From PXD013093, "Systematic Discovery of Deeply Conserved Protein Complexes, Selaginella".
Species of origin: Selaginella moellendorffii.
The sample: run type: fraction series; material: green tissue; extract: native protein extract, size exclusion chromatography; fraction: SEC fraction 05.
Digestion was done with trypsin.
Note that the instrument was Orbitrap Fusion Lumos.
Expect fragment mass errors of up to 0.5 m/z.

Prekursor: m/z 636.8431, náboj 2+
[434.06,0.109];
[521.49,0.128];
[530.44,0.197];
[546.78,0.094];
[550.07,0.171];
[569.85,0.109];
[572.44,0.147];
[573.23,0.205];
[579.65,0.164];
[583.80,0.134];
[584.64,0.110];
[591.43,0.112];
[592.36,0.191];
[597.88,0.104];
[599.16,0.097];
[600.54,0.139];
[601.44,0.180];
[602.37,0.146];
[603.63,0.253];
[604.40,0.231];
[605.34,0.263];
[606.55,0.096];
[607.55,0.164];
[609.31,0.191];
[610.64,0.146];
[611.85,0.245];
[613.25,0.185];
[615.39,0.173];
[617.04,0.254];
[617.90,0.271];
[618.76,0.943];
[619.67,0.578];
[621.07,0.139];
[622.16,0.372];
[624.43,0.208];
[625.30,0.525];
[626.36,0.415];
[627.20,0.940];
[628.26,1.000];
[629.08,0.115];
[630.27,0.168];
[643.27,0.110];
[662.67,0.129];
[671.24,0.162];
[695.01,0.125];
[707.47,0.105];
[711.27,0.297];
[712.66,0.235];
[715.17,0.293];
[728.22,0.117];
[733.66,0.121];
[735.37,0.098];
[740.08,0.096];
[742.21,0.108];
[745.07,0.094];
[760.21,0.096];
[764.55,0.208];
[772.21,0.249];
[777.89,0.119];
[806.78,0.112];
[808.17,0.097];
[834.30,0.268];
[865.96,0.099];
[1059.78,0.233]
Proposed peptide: NVEETKNPTIK 90%
Formula: C54H93N15O20 | Mass error: -0.4 ppm | Intensity explained: 11% | Backbone bonds with an ion: 3 of 10 | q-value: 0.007 | Measured neutral mass: 1271.672 Da | Residues whose order the peaks leave open: N1-V2, E3-T5, N7-K11
Peak identities: y9²⁺ = 530.44; y5 = 572.44; b5 = 573.23; prec-H2O²⁺ = 628.26